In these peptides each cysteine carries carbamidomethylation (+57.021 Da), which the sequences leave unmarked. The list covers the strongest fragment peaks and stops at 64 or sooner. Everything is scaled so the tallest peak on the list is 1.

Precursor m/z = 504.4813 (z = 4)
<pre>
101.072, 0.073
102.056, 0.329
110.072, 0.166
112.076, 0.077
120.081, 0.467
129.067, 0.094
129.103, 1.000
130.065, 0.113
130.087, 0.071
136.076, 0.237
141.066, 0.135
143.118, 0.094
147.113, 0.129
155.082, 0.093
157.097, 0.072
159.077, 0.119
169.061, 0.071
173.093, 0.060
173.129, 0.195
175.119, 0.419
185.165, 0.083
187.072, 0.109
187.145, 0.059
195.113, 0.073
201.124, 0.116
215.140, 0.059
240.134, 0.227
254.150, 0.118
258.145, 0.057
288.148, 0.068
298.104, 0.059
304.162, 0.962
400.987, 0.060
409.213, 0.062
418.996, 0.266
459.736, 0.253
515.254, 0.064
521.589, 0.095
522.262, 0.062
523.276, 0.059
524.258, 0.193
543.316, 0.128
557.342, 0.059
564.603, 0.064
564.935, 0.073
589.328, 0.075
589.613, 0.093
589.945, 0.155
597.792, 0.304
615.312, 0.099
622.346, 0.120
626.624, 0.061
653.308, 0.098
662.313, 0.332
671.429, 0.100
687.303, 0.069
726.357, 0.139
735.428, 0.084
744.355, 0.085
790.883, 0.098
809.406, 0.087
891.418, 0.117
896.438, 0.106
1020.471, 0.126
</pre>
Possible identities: {"M[Oxidation]TGEEKEFETIERDER": "99%"}
Formula: C82H131N23O34S
Matched intensity: 42%
Bonds covered: 11 of 15
Organism: Homo sapiens
Measured neutral mass: 2013.896 Da
Residues the ladder does not order: M1-T2, G3-E4, I11-E12, R13-D14
Peak identities: 102.056 immonium E; 120.081 immonium F; 175.119 y1+; 288.148 y4++; 304.162 y2+; 409.213 y6++; 459.736 y7++; 515.254 y8-H2O++; 524.258 y8++; 589.613 y14+++; 589.945 y14+++ isotope; 597.792 y9++; 653.308 y10-H2O++; 662.313 y10++; 687.303 y5-NH3+; 726.357 y11++; 790.883 y12++

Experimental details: Organism(s): Homo sapiens. Enzyme used for proteolysis: trypsin. These are HCD spectra.